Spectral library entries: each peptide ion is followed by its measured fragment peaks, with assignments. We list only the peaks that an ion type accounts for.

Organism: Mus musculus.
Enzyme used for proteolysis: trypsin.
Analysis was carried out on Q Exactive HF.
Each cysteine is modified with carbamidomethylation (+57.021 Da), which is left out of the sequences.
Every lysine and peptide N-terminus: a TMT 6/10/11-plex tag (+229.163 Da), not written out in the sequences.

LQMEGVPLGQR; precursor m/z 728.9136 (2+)
101.07 (6) imm Q
102.06 (6) imm E
158.09 (8) y1-NH3
175.12 (26) y1
183.15 (12) internal PL-CO
186.09 (8) internal GQ
211.14 (9) internal PL
230.17 (100) intact tag
268.17 (5) internal PLG
315.26 (18) a1
343.17 (8) y3-NH3
343.25 (21) b1
396.22 (7) internal PLGQ
471.31 (20) b2
553.31 (20) y5-NH3
570.34 (16) y5
602.35 (8) b3
726.43 (18) y7
731.40 (13) b4
788.42 (35) b5
855.47 (5) y8
859.49 (16) a6
887.49 (18) b6
986.51 (7) y9
1097.54 (5) y10-NH3
1114.56 (8) y10
Conf.: 0.99

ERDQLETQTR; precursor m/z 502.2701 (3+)
101.07 (18) imm Q
102.06 (18) imm E
112.09 (26) imm R-NH3
158.09 (38) y1-NH3
175.12 (100) y1
230.17 (79) intact tag
276.17 (11) y2
315.67 (20) b3(2+)
331.22 (10) a1
359.21 (10) b1
404.23 (9) y3
505.27 (31) y4
613.32 (28) b3-NH3
616.31 (11) y5-H2O
630.34 (19) b3
634.32 (28) y5
741.38 (22) b4-NH3
747.40 (14) y6
Conf.: 0.99

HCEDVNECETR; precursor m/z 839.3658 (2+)
110.07 (18) imm H
112.09 (5) imm R-NH3
133.04 (7) imm C(cam)
158.09 (15) y1-NH3
175.12 (40) y1
230.17 (100) intact tag
259.14 (5) y2-NH3
276.17 (41) y2
290.08 (6) internal CE
339.23 (15) a1
367.23 (33) b1
405.11 (5) internal CED
527.26 (12) b2
565.24 (16) y4
656.30 (5) b3
771.33 (40) b4
907.40 (38) y7
984.44 (12) b6
1022.42 (5) y8
1113.49 (5) b7
1311.50 (6) y10
Conf.: 0.99

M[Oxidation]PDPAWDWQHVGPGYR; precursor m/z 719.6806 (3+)
101.07 (8) imm Q
110.07 (56) imm H
136.08 (10) imm Y
158.09 (9) y1-NH3
159.09 (100) imm W
169.10 (7) internal PA
175.12 (32) y1
209.14 (11) internal HV-CO
213.09 (11) internal PD
230.17 (71) intact tag
237.14 (7) internal HV
377.21 (19) b1
470.20 (11) internal DPAW
475.23 (10) y4-NH3
492.26 (13) y4
525.29 (70) b3-CH4SO
532.25 (16) y5-NH3
549.28 (50) y5
589.29 (21) b3
648.35 (33) y6
693.38 (20) b5-CH4SO
757.38 (12) b5
785.41 (30) y7
913.47 (10) y8
994.49 (21) b7-CH4SO
1099.54 (7) y9
Conf.: 0.99

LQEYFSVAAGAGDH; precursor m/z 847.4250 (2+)
101.07 (5) imm Q
110.07 (71) imm H
120.08 (15) imm F
136.08 (14) imm Y
156.08 (100) y1
230.17 (47) intact tag
253.09 (13) y2-H2O
271.10 (17) y2
301.11 (3) internal GAGD
310.12 (8) y3-H2O
315.26 (13) a1
328.13 (16) y3
343.25 (19) b1
399.16 (8) y4
438.17 (5) y5-H2O
443.32 (3) a2
456.18 (11) y5
471.31 (19) b2
509.21 (3) y6-H2O
527.22 (8) y6
572.36 (13) a3
598.26 (5) y7
600.36 (45) b3
735.42 (13) a4
763.42 (40) b4
882.49 (9) a5
910.49 (23) b5
969.53 (7) a6
979.51 (22) b6-H2O
997.52 (30) b6
1068.59 (5) a7
1078.58 (9) b7-H2O
1096.59 (9) b7
1167.63 (9) b8
Conf.: 0.99